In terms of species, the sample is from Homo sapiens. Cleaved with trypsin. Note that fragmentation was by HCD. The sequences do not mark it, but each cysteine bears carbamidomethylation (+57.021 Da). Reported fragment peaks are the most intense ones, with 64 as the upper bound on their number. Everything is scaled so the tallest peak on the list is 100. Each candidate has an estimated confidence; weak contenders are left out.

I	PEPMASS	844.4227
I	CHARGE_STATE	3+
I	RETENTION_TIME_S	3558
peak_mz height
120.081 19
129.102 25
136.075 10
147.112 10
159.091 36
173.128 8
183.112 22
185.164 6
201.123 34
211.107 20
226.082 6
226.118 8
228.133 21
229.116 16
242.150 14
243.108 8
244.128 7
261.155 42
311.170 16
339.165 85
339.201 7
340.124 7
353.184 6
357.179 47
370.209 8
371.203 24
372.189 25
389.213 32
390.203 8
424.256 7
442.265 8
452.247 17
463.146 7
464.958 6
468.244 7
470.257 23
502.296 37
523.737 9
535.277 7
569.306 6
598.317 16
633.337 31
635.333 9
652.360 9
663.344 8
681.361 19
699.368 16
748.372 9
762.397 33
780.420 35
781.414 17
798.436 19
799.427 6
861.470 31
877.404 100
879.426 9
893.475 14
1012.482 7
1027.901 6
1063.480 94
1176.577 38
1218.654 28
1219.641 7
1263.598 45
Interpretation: EVQLQTVINNQSLWDEMLQNK at M+1
Match probability: 0.70
Could also be: EVQLQTVIN(deam)NQSLWDEMLQNK (prob. 0.10); EVQLQTVINN(deam)QSLWDEMLQNK (prob. 0.05)
Protein match: Thioredoxin domain-containing protein 3 (NME8, Q8N427) | Taxon: Homo sapiens | Observed mass: 2530.246 Da (M+1 peak)
Fragment matches (best match):
ion	m/z
y7	877.404
y8	1063.480
b3-H2O	339.165
b3	357.179
y10	1263.598
y2	261.155
y9	1176.577
y4	502.296
W immonium	159.091
b7-H2O	780.420
a2	201.123
y3	389.213
y5	633.337
y3-NH3	372.189
y1-H2O	129.102
y3-H2O	371.203
b4	470.257
internal VQ	228.133
b2-H2O	211.107
b6-H2O	681.361
b7	798.436
b7-NH3	781.414
b4-H2O	452.247
b2	229.116
b6	699.368
b5	598.317
internal QL	242.150
y1	147.112
y8-NH3(2+)	523.737
internal NQ	243.108
internal QLQ	370.209
a4	442.265
y2-NH3	244.128